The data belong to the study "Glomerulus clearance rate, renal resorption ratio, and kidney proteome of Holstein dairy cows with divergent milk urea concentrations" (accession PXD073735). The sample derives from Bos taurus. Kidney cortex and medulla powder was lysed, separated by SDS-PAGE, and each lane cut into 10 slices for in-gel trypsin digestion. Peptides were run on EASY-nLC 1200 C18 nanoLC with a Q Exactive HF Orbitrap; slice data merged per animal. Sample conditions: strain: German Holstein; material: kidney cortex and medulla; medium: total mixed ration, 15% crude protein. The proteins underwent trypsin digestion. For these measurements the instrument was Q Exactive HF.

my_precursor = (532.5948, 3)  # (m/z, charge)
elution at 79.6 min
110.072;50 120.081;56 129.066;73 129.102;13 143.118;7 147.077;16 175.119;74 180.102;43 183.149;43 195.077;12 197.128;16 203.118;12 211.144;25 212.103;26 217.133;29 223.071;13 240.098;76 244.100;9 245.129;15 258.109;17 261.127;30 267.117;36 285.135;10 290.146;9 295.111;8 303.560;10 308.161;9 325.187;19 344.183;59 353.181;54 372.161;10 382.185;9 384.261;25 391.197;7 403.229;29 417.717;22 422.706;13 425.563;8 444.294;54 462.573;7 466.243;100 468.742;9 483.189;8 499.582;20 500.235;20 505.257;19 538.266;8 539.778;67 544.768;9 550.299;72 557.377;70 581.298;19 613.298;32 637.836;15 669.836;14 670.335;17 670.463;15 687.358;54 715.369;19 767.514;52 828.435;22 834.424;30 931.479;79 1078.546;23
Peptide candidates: {"EQLM(+15.99)FPFHFLDR": "99%"}
Mods: oxidation on M4
Error: +1.5 ppm
Matched intensity: 60%
Bond coverage: 10 of 11
Protein: Small ribosomal subunit protein uS9m (MRPS9, Q58DQ5)
Protein positions: 311-322
Protein's organism: Bos taurus
Measured neutral mass: 1594.763 Da
Peaks accounted for: {"y1 +R": 175.12, "y2 +D": 290.15, "y3 +L": 403.23, "y4 +F": 550.30, "y5 +H": 687.36, "y5^2": 344.18, "y6 +F": 834.42, "y6^2": 417.72, "y7 +P": 931.48, "y7^2": 466.24, "y8 +F": 1078.55, "y8^2": 539.78, "y9^2 +M(+15.99)": 613.30, "y10^2 +L": 669.84, "b2 +EQ": 258.11, "y5-17": 670.34, "y9-64^2": 581.30, "y10-64^2": 637.84, "b2-18": 240.10, "b3-18": 353.18, "int. FP-28": 217.13, "int. FP": 245.13, "int. LM(+15.99)": 261.13, "int. M(+15.99)F-28": 267.12, "int. FH": 285.14, "int. M(+15.99)F": 295.11, "int. PFH": 382.19, "immonium H": 110.07, "immonium F": 120.08}
Another precursor seems to contribute: SKAEELGLPILGVLR (3+, m/z 532.32): y4 444.29, y5 557.38, y6 670.46, y7 767.51